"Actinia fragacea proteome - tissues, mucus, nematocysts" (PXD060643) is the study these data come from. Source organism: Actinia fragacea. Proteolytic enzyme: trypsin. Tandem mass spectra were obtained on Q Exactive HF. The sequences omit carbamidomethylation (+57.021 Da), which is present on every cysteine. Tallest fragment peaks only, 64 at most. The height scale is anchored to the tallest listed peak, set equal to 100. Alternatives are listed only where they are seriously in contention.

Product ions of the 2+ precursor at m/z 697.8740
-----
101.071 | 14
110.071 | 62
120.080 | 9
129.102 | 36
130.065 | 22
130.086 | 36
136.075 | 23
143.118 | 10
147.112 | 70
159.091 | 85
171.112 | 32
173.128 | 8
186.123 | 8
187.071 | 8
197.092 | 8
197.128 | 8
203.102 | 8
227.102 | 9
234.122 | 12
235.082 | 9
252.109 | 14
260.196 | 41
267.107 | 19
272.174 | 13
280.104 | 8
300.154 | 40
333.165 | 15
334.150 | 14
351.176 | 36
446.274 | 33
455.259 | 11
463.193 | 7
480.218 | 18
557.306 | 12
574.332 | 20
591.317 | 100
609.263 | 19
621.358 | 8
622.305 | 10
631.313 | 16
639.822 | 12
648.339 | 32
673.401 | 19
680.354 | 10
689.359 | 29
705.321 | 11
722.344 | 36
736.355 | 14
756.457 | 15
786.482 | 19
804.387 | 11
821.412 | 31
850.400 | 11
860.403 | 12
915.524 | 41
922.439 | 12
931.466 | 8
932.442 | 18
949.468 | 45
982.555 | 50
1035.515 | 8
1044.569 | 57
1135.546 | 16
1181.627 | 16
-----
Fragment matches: y1 +K = 147.112, y2 +I = 260.196, y3 +W = 446.274, y4 +Q = 574.332, y5 +V = 673.401, y6 +L = 786.482, y7 +E = 915.524, y8 +E = 1044.569, y9 +H = 1181.627, y9++ = 591.317, y10++ +N = 648.339, b3 +VNH = 351.176, b4 +E = 480.218, b5 +E = 609.263, b6 +L = 722.344, b7 +V = 821.412, b8 +Q = 949.468, b9 +W = 1135.546, y1-H2O = 129.102, y1-NH3 = 130.086, y4-NH3 = 557.306, y10-NH3++ = 639.822, b2-NH3 = 197.092, b3-H2O = 333.165, b3-NH3 = 334.150, b4-NH3 = 463.193, b6-NH3 = 705.321, b7-NH3 = 804.387, b8-H2O = 931.466, b8-NH3 = 932.442, a2 = 186.123, precursor-NH3++ = 689.359, internal-NH = 252.109, internal-HE = 267.107, imm(Q) = 101.071, imm(H) = 110.071, imm(W) = 159.091
Hits:
1. VNHEELVQWIK (99%)
Molecular formula: C64H99N17O18 | Theoretical neutral mass: 1393.7354 Da | Error: -1.4 ppm | Backbone bonds with an ion: 10 of 10 | Residues whose order the peaks leave open: none